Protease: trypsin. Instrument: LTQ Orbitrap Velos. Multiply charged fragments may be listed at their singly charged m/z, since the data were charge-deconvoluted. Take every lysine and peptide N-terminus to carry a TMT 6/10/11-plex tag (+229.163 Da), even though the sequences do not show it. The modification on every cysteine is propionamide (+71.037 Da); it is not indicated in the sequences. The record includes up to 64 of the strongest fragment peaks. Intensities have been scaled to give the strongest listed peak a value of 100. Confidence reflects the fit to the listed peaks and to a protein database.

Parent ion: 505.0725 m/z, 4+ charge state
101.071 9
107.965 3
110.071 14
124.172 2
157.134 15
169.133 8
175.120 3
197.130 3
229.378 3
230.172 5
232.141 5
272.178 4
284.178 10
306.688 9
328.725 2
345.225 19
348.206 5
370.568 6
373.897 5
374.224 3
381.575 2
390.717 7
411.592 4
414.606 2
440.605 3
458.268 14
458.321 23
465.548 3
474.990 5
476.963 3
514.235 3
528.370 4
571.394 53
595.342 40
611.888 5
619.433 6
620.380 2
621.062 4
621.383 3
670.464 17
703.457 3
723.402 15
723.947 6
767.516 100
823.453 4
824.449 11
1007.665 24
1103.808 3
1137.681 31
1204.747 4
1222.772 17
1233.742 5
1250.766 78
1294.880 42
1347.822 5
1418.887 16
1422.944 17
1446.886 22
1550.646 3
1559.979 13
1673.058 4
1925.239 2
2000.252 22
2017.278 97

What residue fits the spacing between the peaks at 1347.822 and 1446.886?
Taking the difference yields 99.064, in agreement with valine (V), residue mass 99.068.

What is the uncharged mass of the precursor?
From (m/z − 1.00728) × 4 we get 2016.261 Da.

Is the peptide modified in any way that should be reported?
No reportable modification.

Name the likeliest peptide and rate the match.
IDHQGKLPVLLLGR
Probability correct: 99%
Runners-up: none

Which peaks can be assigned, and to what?
767.516: y7; 2017.278: precursor; 1250.766: b7; 571.394: y5; 1294.880: y10; 595.342: b3; 1137.681: b6; 1446.886: b9; 345.225: y3; 670.464: y6; 1422.944: y11; 1222.772: a7; 1418.887: a9; 723.402: b4; 110.071: imm H; 1559.979: b10; 101.071: imm Q; 169.133: internal PV-CO; 390.717: b5^2; 723.947: b9^2; 619.433: y9^2; 1233.742: b7-NH3; 1347.822: b8; 474.990: y11^3; 232.141: y2; 230.172: whole tag; 1673.058: b11; 528.370: internal GKL; 175.120: y1; 197.130: internal PV; 703.457: y11-NH3^2